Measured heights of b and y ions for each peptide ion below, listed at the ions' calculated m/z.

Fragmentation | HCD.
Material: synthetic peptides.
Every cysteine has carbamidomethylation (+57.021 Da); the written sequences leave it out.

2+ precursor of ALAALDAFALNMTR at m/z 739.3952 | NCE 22
175.119  8 [y1+]
185.128  19 [b2+]
256.166  36 [b3+]
276.167  12 [y2+]
327.203  53 [b4+]
407.207  9 [y3+]
440.287  30 [b5+]
521.250  39 [y4+]
555.314  22 [b6+]
576.298  5 [y10++]
611.816  5 [y11++]
626.351  23 [b7+]
634.334  37 [y5+]
647.335  16 [y12++]
703.877  1 [y13++]
705.371  53 [y6+]
773.419  20 [b8+]
844.456  22 [b9+]
852.440  59 [y7+]
923.477  42 [y8+]
957.540  11 [b10+]
1038.504  100 [y9+]
1071.583  4 [b11+]
1151.588  44 [y10+]
1202.624  5 [b12+]
1222.625  22 [y11+]
1293.662  19 [y12+]
1303.672  2 [b13+]

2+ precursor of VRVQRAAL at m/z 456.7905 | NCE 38
132.102  32 [y1+]
203.139  19 [y2+]
242.156  4 [b4++]
256.177  25 [b2+]
320.206  50 [b5++]
329.206  5 [y6++]
355.245  12 [b3+]
355.725  8 [b6++]
391.243  10 [b7++]
407.256  10 [y7++]
430.277  11 [y4+]
483.304  26 [b4+]
558.336  31 [y5+]
639.405  2 [b5+]
657.404  100 [y6+]

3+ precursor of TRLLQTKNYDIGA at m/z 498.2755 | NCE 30
147.076  63 [y2+]
258.156  6 [b2+]
260.160  4 [y3+]
306.695  1 [b5++]
371.240  6 [b3+]
421.266  2 [b7++]
478.288  8 [b8++]
484.324  18 [b4+]
559.819  14 [b9++]
612.383  22 [b5+]
617.333  100 [b10++]
618.335  15 [y11++]
673.875  13 [b11++]
702.386  4 [b12++]
713.430  11 [b6+]
841.525  5 [b7+]
955.568  3 [b8+]

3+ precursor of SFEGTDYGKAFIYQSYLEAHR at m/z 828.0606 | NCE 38
175.119  95 [y1+]
235.108  77 [b2+]
312.178  24 [y2+]
364.150  6 [b3+]
383.215  73 [y3+]
421.172  4 [b4+]
512.258  51 [y4+]
625.342  62 [y5+]
788.405  45 [y6+]
804.372  14 [b14++]
875.437  100 [y7+]
1003.496  53 [y8+]
1056.463  15 [b10+]
1166.559  79 [y9+]
1203.532  9 [b11+]
1279.643  33 [y10+]
1316.616  5 [b12+]
1426.711  29 [y11+]
1497.749  30 [y12+]

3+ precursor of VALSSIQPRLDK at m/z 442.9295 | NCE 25
147.113  4 [y1+]
171.113  40 [b2+]
262.140  1 [y2+]
284.197  3 [b3+]
378.722  2 [y6++]
435.264  6 [y7++]
478.780  22 [y8++]
522.296  74 [y9++]
578.838  100 [y10++]
614.356  55 [y11++]
628.378  25 [y5+]
756.436  11 [y6+]
869.520  3 [y7+]
956.552  5 [y8+]
1043.584  6 [y9+]

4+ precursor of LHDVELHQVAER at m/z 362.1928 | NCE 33
175.119  56 [y1+]
183.592  4 [b3++]
251.150  100 [b2+]
282.149  2 [b7+++]
304.162  63 [y2+]
366.177  94 [b3+]
370.196  34 [y6++]
375.199  55 [y3+]
422.719  8 [b7++]
426.738  7 [y7++]
465.246  20 [b4+]
474.267  32 [y4+]
486.749  11 [b8++]
491.259  2 [y8++]
594.288  16 [b5+]
602.326  52 [y5+]
707.372  10 [b6+]
739.385  6 [y6+]
844.431  5 [b7+]

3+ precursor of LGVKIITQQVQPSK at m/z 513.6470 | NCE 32
147.113  14 [y1+]
171.113  11 [b2+]
234.145  15 [y2+]
270.181  5 [b3+]
312.726  2 [b6++]
331.198  100 [y3+]
363.250  4 [b7++]
398.276  24 [b4+]
427.279  7 [b8++]
458.248  1 [y8++]
459.256  12 [y4+]
491.308  4 [b9++]
511.360  29 [b5+]
558.325  30 [y5+]
624.444  26 [b6+]
635.380  5 [y11++]
684.914  3 [y12++]
686.383  26 [y6+]
696.914  1 [b13++]
713.425  8 [y13++]
725.492  15 [b7+]
814.442  7 [y7+]
853.551  10 [b8+]
915.489  8 [y8+]
981.609  5 [b9+]
1028.573  8 [y9+]
1080.678  1 [b10+]
1141.658  5 [y10+]

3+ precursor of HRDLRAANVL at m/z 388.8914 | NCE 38
132.102  30 [y1+]
205.101  2 [b3++]
231.170  1 [y2+]
294.167  8 [b2+]
339.693  21 [b5++]
375.212  11 [b6++]
409.194  30 [b3+]
410.730  21 [b7++]
467.752  100 [b8++]
522.278  3 [b4+]
820.454  1 [b7+]
934.497  2 [b8+]

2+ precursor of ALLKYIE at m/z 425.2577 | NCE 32
148.060  100 [y1+]
185.128  64 [b2+]
261.145  17 [y2+]
298.213  12 [b3+]
389.739  2 [y6++]
424.208  22 [y3+]
426.307  9 [b4+]
552.303  47 [y4+]
589.371  44 [b5+]
665.387  55 [y5+]
702.455  7 [b6+]
778.471  3 [y6+]

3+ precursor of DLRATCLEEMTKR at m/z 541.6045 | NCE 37
175.119  100 [y1+]
229.118  19 [b2+]
303.214  11 [y2+]
332.676  5 [y5++]
359.171  6 [b6++]
385.219  6 [b3+]
404.262  25 [y3+]
456.257  4 [b4+]
535.302  41 [y4+]
557.304  23 [b5+]
664.345  56 [y5+]
717.335  44 [b6+]
793.387  44 [y6+]
830.419  20 [b7+]
906.471  6 [y7+]
959.461  10 [b8+]